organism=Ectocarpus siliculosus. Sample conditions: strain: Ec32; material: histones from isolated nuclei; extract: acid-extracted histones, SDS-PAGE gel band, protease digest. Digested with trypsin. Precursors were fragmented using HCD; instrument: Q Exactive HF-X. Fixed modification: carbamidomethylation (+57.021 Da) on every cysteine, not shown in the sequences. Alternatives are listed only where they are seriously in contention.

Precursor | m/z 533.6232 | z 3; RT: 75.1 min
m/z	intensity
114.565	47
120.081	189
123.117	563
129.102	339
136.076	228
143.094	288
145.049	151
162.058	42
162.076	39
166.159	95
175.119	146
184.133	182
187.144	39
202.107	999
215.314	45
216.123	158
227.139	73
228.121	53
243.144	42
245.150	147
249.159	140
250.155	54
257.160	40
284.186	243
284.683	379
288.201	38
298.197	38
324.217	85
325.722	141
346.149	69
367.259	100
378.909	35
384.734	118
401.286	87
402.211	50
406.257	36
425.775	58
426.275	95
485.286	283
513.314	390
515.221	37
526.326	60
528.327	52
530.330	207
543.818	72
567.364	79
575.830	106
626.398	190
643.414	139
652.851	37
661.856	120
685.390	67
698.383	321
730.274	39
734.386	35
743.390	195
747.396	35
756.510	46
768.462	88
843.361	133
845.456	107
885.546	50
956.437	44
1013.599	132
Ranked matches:
1. IYGDHGAEILELLR (99%)
Elemental formula: C72H115N19O22 | Monoisotopic mass: 1597.8464 Da | Precursor mass error: +0.9 ppm | Explained intensity: 21% | Bonds covered: 11 of 13 | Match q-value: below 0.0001 | From protein: Histone deacetylase interacting domain-containing protein (Esi_0042_0060, D7G0X2) | Taxon: Ectocarpus siliculosus
Labelled peaks: 136.076 = Imm-Y, 530.330 = y4, 743.390 = y13^2+, 175.119 = y1, 249.159 = a2, 643.414 = y5, 843.361 = b8, 1013.599 = y9, 661.856 = y12^2+, 575.830 = y10^2+, 401.286 = y3, 885.546 = y7, 956.437 = b9, 257.160 = y4-NH3^2+, 288.201 = y2, 652.851 = y12-H2O^2+, 734.386 = y13-H2O^2+